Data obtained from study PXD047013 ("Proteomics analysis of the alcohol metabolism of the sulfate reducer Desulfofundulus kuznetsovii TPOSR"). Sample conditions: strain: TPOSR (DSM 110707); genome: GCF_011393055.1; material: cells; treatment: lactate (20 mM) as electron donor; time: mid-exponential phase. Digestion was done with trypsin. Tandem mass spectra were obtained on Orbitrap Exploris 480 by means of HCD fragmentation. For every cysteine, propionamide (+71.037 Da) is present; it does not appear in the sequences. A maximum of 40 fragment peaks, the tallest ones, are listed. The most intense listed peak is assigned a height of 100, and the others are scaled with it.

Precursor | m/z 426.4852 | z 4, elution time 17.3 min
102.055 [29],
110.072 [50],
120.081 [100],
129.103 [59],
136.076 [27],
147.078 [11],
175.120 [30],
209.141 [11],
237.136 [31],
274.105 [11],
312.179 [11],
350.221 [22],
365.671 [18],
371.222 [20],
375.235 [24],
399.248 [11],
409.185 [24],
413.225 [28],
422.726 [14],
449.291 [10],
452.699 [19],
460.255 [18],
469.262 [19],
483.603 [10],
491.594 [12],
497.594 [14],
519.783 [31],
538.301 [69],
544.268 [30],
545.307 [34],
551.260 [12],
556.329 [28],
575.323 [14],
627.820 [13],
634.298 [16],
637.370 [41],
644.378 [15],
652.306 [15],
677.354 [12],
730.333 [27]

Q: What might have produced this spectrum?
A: LVHVSETGDKVYTVR
How sure: 99%

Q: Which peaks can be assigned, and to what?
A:
102.055  imm. E
110.072  imm. H
136.076  imm. Y
175.120  y1
274.105  int TGD
350.221  b3
375.235  y3
449.291  b4
460.255  y8-H2O++
469.262  y8++
497.594  y13+++
519.783  y9++
538.301  y4
627.820  y11++
637.370  y5
677.354  y12++

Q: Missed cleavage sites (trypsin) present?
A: 1 found, after K10.

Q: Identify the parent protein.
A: Dissimilatory sulfite reductase beta subunit (SAMN02745219_00873, A0A1M6DA33, Desulfofundulus thermosubterraneus), residues 55 to 69.